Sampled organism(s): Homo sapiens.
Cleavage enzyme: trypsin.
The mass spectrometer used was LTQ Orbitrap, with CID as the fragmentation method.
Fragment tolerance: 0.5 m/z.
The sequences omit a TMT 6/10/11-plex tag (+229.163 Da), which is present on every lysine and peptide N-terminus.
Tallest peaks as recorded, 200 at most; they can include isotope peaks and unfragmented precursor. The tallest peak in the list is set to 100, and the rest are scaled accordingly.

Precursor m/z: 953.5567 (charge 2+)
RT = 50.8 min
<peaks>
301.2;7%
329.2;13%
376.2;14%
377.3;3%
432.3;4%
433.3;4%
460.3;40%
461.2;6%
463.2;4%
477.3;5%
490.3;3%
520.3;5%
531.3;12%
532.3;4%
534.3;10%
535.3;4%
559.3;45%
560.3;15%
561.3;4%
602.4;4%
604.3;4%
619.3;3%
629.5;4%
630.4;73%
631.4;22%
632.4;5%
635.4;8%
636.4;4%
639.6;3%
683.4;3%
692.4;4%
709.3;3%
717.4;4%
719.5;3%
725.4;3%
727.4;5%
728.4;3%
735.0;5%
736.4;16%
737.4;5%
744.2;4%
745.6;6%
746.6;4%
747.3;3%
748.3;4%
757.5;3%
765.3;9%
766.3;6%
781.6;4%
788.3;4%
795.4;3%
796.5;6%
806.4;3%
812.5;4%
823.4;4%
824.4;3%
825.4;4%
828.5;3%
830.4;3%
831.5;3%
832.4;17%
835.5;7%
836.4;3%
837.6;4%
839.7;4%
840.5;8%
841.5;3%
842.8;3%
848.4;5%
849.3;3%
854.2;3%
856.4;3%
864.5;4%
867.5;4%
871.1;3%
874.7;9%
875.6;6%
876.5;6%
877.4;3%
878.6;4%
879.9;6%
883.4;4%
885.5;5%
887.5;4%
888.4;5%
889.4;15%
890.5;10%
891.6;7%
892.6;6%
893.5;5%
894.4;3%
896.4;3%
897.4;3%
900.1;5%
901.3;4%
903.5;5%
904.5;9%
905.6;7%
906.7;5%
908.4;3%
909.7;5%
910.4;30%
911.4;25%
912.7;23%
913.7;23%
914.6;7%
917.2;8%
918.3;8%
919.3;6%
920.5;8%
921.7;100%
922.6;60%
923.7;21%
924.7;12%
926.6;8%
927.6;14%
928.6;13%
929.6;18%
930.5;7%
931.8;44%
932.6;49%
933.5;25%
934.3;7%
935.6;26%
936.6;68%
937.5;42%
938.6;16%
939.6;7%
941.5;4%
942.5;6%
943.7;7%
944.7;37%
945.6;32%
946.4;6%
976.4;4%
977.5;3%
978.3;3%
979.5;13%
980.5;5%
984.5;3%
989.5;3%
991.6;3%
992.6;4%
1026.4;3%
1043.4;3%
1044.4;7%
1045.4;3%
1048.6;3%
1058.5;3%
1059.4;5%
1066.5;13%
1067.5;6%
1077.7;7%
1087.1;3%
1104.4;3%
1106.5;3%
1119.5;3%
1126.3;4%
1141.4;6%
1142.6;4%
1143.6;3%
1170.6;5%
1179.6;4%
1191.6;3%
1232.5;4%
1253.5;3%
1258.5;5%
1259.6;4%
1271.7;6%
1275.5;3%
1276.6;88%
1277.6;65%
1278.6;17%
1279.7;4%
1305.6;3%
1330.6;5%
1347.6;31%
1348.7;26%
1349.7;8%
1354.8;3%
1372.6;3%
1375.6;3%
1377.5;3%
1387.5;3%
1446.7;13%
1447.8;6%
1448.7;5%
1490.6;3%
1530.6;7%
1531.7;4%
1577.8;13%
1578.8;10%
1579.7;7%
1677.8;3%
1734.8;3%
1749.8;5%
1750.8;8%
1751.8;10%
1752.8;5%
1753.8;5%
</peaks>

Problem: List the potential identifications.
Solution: VMVAPISGSVTTGTK
How sure: 99%

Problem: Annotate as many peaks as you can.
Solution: 301.2 = a1, 329.2 = b1, 376.2 = y1, 377.3 = y1 13C, 432.3 = a2, 460.3 = b2, 461.2 = b2 13C, 477.3 = y2, 531.3 = a3, 534.3 = y3, 535.3 = y3 13C, 559.3 = b3, 560.3 = b3 13C, 602.4 = a4, 630.4 = b4, 631.4 = b4 13C, 635.4 = y4, 636.4 = y4 13C, 709.3 = b5-H2O, 727.4 = b5, 728.4 = b5 13C, 736.4 = y5, 737.4 = y5 13C, 812.5 = a6, 835.5 = y6, 836.4 = y6 13C, 840.5 = b6, 841.5 = b6 13C, 904.5 = y7-H2O, 927.6 = b7, 944.7 = prec-H2O 2+, 979.5 = y8, 980.5 = y8 13C, 984.5 = b8, 1066.5 = y9, 1067.5 = y9 13C, 1170.6 = b10, 1179.6 = y10, 1271.7 = b11, 1276.6 = y11, 1277.6 = y11 13C, 1347.6 = y12, 1348.7 = y12 13C, 1354.8 = b12-H2O, 1446.7 = y13, 1447.8 = y13 13C, 1577.8 = y14, 1578.8 = y14 13C

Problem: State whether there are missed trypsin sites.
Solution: The peptide contains none.